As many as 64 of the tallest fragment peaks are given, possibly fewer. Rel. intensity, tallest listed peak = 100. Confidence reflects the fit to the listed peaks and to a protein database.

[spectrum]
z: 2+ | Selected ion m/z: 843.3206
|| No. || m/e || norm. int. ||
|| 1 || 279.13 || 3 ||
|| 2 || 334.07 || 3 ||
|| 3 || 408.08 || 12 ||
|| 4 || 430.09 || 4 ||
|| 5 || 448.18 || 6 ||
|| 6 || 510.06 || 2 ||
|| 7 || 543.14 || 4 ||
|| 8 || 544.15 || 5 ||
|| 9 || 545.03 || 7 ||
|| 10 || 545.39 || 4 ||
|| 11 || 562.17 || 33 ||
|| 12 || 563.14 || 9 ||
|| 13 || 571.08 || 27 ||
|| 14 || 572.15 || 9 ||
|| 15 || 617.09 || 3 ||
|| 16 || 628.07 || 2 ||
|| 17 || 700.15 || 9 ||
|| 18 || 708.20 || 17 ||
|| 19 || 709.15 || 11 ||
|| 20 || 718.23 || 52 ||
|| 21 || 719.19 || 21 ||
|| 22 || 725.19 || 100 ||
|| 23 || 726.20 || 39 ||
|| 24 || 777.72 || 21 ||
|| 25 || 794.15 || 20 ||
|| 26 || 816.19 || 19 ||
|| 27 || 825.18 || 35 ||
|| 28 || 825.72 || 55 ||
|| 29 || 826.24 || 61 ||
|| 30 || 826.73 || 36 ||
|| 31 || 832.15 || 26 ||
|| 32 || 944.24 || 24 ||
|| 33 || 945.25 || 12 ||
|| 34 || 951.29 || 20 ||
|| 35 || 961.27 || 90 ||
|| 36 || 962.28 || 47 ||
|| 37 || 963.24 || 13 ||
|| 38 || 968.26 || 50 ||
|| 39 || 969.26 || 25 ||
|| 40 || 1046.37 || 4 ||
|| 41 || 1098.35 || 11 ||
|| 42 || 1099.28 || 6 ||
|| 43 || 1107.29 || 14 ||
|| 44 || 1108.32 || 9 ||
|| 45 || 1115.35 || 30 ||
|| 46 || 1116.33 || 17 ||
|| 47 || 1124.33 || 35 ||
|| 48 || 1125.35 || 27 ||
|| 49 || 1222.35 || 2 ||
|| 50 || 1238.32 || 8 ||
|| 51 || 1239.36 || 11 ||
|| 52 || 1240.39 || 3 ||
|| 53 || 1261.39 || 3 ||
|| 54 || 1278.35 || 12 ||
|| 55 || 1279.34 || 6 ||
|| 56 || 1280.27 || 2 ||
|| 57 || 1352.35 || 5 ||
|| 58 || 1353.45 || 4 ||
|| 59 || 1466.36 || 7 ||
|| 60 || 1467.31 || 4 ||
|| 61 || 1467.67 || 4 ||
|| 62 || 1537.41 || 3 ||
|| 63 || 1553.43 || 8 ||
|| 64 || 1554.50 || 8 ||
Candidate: YDEYFNEYNNNSN
Assignment confidence: 99%
Monoisotopic mass: 1684.6278 Da
Bond coverage: 11 of 12
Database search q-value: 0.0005
From protein: General transcription and DNA repair factor IIH subunit TFB1 (TFB1, P32776)
Taxon: Saccharomyces cerevisiae
Order taken from the database: Y1-D2
Fragment assignments: 279.13 -> b2, 334.07 -> y3, 408.08 -> b3, 430.09 -> y4-H2O, 448.18 -> y4, 543.14 -> a4, 544.15 -> y5-H2O, 545.03 -> y5-NH3, 562.17 -> y5, 563.14 -> y5 iso1, 571.08 -> b4, 572.15 -> b4 iso1, 700.15 -> b5-H2O, 708.20 -> y6-NH3, 718.23 -> b5, 719.19 -> b5 iso1, 725.19 -> y6, 726.20 -> y6 iso1, 832.15 -> b6, 944.24 -> b7-NH3, 945.25 -> b7-NH3 iso1, 951.29 -> y8-NH3, 961.27 -> b7, 962.28 -> b7 iso1, 968.26 -> y8, 969.26 -> y8 iso1, 1098.35 -> y9-NH3, 1099.28 -> y9-NH3 iso1, 1107.29 -> b8-NH3, 1108.32 -> b8-NH3 iso1, 1115.35 -> y9, 1116.33 -> y9 iso1, 1124.33 -> b8, 1125.35 -> b8 iso1, 1238.32 -> b9, 1261.39 -> y10-NH3, 1278.35 -> y10, 1279.34 -> y10 iso1, 1352.35 -> b10, 1353.45 -> b10 iso1, 1466.36 -> b11, 1467.31 -> b11 iso1, 1553.43 -> b12, 1554.50 -> b12 iso1

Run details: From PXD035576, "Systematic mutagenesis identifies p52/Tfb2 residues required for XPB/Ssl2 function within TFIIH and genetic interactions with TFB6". The sample was obtained from Saccharomyces cerevisiae. The sample: material: Rad3-protein A immunoprecipitate (TFIIH) from whole-cell extract; medium: CSM minus leucine; extract: IgG pull-down, TEV elution, trypsin digest. Proteolysis was carried out with trypsin. Measured on Orbitrap Eclipse. Fragment tolerance: 0.5 m/z.